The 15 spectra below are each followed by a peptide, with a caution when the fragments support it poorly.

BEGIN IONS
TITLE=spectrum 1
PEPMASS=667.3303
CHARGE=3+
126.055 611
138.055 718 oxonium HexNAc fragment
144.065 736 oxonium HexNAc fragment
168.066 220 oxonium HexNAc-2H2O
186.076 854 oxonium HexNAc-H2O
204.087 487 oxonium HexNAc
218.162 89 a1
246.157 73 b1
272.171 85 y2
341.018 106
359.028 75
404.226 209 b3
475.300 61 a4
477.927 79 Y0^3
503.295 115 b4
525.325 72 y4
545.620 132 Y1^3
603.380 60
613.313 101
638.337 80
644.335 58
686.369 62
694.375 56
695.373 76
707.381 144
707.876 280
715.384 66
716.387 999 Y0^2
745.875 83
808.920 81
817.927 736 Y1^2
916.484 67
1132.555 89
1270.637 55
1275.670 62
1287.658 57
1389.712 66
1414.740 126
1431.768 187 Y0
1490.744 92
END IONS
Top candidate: [iTRAQ4plex]-TSAVSETSPRPR plus O-linked sugar of composition HexNAc2Hex1 (+568.212 Da), site not determined
Confidence in the match: high

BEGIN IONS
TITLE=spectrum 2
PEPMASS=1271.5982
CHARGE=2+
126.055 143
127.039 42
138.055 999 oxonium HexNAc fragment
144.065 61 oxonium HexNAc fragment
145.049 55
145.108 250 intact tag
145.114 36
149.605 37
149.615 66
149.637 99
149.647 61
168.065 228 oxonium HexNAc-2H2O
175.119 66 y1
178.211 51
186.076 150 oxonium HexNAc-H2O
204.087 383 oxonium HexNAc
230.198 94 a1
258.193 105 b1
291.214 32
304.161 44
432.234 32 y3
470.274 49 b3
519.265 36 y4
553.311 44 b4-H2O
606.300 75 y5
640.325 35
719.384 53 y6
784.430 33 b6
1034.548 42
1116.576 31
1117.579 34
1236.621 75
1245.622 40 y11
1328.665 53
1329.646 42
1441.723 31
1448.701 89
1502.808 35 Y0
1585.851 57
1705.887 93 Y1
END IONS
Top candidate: [iTRAQ4plex]-IPDTVNLSSAWR with an N-glycan of about 1038 Da, composition not settled, taking the precursor as the M+1 isotope peak
Confidence in the match: high

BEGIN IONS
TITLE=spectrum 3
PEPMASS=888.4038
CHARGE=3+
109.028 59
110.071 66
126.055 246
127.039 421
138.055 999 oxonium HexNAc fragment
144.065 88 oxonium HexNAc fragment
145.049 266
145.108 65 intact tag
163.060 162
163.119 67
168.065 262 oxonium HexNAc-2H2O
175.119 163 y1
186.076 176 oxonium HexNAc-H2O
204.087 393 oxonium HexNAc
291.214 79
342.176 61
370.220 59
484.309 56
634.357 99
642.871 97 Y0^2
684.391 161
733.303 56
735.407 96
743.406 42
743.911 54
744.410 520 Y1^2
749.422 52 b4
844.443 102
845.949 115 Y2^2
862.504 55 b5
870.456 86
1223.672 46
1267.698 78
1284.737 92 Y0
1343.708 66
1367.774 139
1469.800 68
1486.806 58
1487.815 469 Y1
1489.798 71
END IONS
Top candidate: [iTRAQ4plex]-K[iTRAQ4plex]MSN[Glycan:HexNAc2Hex6]ITFR
Confidence in the match: high
Bonds covered: 3 of 7
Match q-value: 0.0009

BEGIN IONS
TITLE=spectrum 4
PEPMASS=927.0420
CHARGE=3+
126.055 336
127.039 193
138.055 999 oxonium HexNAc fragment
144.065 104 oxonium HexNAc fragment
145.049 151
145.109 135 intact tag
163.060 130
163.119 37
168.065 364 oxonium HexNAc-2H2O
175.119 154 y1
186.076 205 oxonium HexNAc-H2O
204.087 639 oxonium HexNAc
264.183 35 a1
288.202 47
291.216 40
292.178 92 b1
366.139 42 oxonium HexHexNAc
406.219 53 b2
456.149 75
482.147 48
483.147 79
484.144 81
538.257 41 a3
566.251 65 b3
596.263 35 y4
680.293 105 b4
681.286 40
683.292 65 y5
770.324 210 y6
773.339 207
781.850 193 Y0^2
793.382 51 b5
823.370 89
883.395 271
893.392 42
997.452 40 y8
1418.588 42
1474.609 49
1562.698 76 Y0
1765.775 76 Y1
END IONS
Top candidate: [iTRAQ4plex]-FNC[Carbamidomethyl]N[Glycan:HexNAc2Hex5]ISSC[Carbamidomethyl]NFR
Confidence in the match: high
Bonds covered: 8 of 10
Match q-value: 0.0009

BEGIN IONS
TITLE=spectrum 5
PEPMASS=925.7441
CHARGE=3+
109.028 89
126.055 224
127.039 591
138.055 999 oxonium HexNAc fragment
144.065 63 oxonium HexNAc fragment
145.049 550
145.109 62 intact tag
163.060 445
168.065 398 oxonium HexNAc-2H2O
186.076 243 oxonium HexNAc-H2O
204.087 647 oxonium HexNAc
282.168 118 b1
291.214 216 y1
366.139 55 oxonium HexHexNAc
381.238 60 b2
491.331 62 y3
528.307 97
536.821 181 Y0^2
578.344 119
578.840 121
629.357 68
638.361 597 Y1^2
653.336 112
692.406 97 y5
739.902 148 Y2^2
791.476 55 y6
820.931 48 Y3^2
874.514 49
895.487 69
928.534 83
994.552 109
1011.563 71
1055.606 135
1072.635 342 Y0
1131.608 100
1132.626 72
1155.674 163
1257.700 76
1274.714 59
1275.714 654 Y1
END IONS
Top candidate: [iTRAQ4plex]-HVN[Glycan:HexNAc2Hex8]SSLK[iTRAQ4plex]
Confidence in the match: high
Bonds covered: 4 of 6
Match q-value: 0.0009

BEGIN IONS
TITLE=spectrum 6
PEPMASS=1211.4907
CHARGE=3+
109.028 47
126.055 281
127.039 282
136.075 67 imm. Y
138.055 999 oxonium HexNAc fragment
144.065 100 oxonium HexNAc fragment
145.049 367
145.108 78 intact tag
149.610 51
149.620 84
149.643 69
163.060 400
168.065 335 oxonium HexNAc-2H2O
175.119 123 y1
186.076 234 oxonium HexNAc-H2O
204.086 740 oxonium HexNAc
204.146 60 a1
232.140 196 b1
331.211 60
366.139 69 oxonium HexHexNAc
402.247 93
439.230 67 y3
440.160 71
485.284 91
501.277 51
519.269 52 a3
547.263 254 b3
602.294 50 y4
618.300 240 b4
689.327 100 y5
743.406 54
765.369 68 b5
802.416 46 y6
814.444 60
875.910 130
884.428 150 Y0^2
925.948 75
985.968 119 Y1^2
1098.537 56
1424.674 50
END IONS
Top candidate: [iTRAQ4plex]-SWEAFSN[Glycan:HexNAc2Hex9]LSYYTR
Confidence in the match: high
Bonds covered: 9 of 12
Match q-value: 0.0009

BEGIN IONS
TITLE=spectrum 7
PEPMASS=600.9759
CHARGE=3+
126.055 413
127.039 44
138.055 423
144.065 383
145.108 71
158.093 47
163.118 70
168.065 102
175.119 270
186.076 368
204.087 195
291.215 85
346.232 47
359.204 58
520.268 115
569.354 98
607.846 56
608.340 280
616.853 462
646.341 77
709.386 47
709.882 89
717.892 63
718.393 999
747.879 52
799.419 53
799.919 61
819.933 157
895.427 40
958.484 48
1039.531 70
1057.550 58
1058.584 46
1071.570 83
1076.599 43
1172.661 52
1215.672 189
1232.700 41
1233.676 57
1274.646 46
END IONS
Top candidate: unknown

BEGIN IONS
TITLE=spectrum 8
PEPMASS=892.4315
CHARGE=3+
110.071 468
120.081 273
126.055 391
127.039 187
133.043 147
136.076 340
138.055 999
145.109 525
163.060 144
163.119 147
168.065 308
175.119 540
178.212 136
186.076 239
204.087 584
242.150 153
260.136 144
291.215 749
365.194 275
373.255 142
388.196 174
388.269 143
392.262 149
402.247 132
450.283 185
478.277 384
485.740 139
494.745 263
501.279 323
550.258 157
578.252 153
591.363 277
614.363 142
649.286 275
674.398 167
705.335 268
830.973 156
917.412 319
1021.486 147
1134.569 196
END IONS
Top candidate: unknown

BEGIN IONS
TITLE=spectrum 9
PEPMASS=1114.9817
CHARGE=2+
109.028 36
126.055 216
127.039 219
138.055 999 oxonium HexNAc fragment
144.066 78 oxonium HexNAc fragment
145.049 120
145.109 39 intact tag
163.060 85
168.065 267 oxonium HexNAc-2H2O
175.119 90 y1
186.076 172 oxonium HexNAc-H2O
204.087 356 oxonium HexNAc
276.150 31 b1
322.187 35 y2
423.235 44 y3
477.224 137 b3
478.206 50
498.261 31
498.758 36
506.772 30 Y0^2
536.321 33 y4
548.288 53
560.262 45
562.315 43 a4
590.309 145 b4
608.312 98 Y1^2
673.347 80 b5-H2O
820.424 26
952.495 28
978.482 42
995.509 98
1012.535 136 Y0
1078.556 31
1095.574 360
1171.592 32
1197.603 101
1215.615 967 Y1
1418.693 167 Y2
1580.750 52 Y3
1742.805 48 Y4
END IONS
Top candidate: [iTRAQ4plex]-MSN[Glycan:HexNAc2Hex5]ITFR
Confidence in the match: high
Bonds covered: 5 of 6
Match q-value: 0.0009

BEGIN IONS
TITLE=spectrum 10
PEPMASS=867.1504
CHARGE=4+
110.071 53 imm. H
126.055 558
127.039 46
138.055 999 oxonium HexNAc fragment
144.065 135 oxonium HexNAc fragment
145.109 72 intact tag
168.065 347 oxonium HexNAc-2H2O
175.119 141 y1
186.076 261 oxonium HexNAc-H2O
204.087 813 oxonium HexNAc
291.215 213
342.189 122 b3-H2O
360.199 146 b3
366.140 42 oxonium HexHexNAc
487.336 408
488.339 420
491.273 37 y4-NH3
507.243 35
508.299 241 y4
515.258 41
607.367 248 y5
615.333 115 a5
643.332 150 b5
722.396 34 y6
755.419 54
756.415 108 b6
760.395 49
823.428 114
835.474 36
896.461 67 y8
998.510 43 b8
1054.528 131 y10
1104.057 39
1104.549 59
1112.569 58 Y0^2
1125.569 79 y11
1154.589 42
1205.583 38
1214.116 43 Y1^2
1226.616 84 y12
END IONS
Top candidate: [iTRAQ4plex]-AGSPWINQTAGTSSDVPVHR, glycosylated (about 1241 Da of glycan, composition uncertain)
Confidence in the match: high

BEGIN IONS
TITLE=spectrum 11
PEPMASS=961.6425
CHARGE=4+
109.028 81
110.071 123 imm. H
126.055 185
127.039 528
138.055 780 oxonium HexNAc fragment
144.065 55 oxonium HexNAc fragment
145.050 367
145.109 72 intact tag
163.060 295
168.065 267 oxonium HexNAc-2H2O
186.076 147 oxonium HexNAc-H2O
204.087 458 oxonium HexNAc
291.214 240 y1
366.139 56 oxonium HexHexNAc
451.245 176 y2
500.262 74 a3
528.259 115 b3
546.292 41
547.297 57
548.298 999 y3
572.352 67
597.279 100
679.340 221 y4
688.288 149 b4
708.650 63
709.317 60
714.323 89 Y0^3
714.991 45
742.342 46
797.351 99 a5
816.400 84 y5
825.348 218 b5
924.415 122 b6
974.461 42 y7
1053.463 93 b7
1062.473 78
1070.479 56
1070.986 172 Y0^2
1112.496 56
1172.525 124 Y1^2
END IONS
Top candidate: [iTRAQ4plex]-YGYC[Carbamidomethyl]HVEN[Glycan:HexNAc2Hex8]GTHMPC[Carbamidomethyl]K[iTRAQ4plex]
Confidence in the match: high
Bonds covered: 11 of 14
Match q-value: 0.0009

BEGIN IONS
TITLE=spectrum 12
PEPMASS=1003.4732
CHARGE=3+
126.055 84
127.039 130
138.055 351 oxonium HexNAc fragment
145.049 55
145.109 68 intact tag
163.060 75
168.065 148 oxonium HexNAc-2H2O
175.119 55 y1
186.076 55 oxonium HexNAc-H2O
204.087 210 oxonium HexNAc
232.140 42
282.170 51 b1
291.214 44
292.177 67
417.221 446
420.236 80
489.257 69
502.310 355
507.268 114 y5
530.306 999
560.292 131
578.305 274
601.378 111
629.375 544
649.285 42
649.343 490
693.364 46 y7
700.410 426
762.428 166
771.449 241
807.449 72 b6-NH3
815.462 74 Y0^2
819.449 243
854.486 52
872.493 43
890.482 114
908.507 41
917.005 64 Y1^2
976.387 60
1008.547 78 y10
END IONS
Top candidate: [iTRAQ4plex]-HIN[Glycan:HexNAc2Hex6]LTTLSVAGGFR
Confidence in the match: high
Bonds covered: 5 of 13
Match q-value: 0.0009

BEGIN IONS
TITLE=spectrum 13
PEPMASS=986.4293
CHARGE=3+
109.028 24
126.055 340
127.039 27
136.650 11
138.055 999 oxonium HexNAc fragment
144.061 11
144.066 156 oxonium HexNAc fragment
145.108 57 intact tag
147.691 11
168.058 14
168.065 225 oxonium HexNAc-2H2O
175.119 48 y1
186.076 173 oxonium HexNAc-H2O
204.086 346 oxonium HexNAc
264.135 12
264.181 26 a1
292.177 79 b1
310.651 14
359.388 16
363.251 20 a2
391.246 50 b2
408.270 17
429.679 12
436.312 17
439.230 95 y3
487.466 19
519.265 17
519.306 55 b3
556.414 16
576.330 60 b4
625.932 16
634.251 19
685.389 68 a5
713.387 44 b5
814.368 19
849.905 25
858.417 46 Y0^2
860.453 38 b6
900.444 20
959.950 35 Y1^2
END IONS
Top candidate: [iTRAQ4plex]-FVQGHFSTNDTYR with an N-glycan of about 1241 Da, composition not settled
Confidence in the match: high

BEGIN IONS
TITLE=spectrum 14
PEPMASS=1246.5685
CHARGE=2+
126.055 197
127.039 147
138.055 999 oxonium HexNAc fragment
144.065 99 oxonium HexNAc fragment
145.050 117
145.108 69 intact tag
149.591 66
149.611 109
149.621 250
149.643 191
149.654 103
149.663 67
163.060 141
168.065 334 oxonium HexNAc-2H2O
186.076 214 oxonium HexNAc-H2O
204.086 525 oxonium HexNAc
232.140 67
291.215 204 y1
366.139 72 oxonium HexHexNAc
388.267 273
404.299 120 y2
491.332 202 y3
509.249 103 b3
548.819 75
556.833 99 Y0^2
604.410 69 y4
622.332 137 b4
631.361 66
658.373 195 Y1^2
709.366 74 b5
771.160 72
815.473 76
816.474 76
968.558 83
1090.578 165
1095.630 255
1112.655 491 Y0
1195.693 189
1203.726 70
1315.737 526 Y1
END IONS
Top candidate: [iTRAQ4plex]-YSN[Glycan:HexNAc2Hex6]LSLK[iTRAQ4plex] isolated at M+1
Confidence in the match: high
Bonds covered: 4 of 6
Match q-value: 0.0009

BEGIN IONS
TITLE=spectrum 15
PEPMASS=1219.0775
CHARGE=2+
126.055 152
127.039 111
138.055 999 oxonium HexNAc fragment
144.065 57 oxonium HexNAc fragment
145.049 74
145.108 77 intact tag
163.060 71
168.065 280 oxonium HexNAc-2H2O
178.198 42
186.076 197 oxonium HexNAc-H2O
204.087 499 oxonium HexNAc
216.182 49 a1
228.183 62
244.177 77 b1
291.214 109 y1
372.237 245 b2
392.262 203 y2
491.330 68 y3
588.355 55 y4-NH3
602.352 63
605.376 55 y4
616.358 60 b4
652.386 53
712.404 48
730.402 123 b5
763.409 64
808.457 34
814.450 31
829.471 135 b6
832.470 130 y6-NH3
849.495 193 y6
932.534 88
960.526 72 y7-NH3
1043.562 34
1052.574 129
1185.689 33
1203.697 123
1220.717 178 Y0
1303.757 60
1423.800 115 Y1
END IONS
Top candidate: [iTRAQ4plex]-VQPFN[Glycan:HexNAc2Hex5]VTK[iTRAQ4plex]
Confidence in the match: high
Bonds covered: 6 of 7
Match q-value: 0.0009

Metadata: Sample: Mus musculus. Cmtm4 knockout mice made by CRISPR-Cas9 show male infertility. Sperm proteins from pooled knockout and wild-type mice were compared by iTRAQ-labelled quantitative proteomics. The protease here was trypsin. The experiment used Q Exactive as its mass spectrometer.